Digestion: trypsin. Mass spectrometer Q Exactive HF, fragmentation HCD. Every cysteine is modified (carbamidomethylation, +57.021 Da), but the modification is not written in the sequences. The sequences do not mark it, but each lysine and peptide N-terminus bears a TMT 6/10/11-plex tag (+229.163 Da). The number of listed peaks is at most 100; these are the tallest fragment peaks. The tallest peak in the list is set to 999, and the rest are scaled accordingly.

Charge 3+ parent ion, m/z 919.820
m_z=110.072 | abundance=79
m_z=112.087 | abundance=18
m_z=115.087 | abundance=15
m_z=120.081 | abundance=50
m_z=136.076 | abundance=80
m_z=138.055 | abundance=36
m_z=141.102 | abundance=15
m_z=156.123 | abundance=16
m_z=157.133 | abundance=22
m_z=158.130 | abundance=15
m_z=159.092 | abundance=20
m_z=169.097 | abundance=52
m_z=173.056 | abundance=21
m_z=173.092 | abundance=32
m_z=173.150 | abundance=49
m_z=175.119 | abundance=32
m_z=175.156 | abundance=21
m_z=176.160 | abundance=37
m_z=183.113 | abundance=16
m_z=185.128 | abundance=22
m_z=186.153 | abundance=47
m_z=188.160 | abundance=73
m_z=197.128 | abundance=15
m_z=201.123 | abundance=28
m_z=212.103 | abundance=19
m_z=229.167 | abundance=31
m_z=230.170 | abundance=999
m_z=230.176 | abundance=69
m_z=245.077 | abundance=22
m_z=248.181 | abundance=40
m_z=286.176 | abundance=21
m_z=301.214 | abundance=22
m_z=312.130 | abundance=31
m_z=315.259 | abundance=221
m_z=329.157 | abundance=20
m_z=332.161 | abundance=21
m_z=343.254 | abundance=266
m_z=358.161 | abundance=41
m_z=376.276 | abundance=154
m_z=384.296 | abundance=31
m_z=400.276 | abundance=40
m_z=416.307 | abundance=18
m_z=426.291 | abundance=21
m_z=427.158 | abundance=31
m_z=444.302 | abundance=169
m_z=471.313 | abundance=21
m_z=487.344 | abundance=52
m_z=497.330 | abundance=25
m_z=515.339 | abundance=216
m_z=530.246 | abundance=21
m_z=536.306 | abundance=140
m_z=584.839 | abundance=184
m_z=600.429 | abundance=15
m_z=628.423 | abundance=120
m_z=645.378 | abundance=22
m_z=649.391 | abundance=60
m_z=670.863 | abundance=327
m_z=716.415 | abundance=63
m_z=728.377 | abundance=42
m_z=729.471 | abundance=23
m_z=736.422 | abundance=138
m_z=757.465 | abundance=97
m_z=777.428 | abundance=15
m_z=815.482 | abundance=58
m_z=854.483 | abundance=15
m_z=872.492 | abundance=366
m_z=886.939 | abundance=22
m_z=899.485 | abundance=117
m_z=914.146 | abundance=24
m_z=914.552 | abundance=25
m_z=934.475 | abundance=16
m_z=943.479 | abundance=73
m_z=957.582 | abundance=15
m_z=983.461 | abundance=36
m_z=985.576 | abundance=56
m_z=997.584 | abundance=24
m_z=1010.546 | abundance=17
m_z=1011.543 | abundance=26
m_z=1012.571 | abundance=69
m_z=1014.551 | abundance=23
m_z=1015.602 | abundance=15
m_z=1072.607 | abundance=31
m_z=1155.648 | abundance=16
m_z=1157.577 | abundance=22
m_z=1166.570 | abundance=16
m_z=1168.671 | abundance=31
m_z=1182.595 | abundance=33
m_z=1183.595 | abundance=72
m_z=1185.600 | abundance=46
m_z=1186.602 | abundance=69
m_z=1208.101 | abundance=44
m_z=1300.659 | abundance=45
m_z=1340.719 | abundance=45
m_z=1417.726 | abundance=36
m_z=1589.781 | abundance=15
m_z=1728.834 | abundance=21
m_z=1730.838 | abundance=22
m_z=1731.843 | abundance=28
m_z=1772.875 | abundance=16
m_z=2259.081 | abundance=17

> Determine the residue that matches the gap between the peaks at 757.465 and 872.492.
Here the gap is 115.027, a match for aspartate (D) with its residue mass of 115.027.

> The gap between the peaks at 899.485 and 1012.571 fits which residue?
The distance between the peaks is 113.086, which fits the residue mass of leucine or isoleucine (L/I), 113.084.

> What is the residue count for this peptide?
The peptide is 20 residues long.

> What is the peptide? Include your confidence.
1. ITALEDISTEDGDRLYSLCK, 99%

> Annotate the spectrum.
376.276 y_1
536.306 y_2
649.391 y_3
736.422 y_4
899.485 y_5
1012.571 y_6
1168.671 y_7
584.839 y_7^2+
1340.719 y_9
670.863 y_9^2+
728.377 y_10^2+
1772.875 y_13
886.939 y_13^2+
943.479 y_14^2+
1157.577 y_18^2+
1208.101 y_19^2+
343.254 b_1
444.302 b_2
515.339 b_3
628.423 b_4
757.465 b_5
872.492 b_6
985.576 b_7
1072.607 b_8
1417.726 b_11
1589.781 b_13
934.475 y_14-18^2+
426.291 b_2-18
497.330 b_3-18
854.483 b_6-18
1155.648 b_9-18
1728.834 b_14-17
315.259 a_1
416.307 a_2
487.344 a_3
600.429 a_4
729.471 a_5
957.582 a_7
914.146 precursor-17^3+
157.133 int AL-28
173.056 int DG
173.092 int TA
183.113 int IS-18
185.128 int AL
201.123 int IS
245.077 int ED
286.176 int TAL
329.157 int GDR
358.161 int LED
112.087 immonium R-17
136.076 immonium Y
230.170 tag ion

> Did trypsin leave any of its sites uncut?
The missed-cleavage count is 1, with no cut after R14.

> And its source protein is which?
Centromere/kinetochore protein zw10 homolog (ZW10, O43264), residues 668 to 687.

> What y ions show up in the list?
y1, y2, y3, y4, y5, y6, y7, y9, y10, y13, y14, y18 and y19.